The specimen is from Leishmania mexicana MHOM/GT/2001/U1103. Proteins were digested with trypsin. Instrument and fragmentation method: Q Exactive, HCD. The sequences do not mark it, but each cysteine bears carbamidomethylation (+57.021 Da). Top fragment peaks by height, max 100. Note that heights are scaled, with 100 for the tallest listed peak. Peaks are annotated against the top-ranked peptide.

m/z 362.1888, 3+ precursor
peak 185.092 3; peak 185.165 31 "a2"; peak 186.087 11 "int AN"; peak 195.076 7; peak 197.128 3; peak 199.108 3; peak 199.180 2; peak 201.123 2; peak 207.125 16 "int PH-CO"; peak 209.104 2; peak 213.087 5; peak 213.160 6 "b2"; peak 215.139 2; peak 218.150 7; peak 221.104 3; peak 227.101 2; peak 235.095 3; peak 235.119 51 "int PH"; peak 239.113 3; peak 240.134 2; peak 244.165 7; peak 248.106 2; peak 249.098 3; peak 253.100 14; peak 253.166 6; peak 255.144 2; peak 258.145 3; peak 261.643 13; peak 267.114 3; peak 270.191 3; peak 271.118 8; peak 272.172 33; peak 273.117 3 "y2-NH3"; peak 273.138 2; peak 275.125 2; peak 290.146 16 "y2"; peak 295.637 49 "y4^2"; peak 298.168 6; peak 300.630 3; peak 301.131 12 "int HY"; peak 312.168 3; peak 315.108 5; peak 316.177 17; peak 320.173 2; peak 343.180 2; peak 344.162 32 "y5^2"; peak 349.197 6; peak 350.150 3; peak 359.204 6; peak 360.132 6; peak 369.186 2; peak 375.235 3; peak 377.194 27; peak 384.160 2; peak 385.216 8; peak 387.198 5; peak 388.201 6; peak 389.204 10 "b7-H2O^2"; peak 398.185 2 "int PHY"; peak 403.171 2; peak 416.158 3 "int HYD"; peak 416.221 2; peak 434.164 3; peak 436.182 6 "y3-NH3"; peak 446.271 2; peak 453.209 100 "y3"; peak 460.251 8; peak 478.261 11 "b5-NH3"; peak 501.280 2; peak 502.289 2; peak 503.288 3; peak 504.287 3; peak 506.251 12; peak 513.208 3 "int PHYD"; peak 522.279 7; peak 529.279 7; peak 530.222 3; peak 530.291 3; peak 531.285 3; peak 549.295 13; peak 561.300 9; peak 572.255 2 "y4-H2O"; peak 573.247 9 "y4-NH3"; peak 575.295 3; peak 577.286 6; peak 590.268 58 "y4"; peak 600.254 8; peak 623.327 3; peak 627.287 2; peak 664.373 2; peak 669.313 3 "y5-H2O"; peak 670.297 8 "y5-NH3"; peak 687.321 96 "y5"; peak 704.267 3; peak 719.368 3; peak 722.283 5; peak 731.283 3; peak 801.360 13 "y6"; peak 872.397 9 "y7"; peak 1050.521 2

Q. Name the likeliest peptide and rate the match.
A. IVANPHYDR
ID confidence: secure, 99%
Lower-ranked matches: -

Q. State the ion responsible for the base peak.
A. m/z 453.209 = y3; the last 3 residues (YDR), charge 1+.

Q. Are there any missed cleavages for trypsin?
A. No site was missed.

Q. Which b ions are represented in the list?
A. b2.

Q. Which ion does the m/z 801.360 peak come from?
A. The ion y6 accounts for m/z 801.360: the last 6 residues (NPHYDR), charge 1+.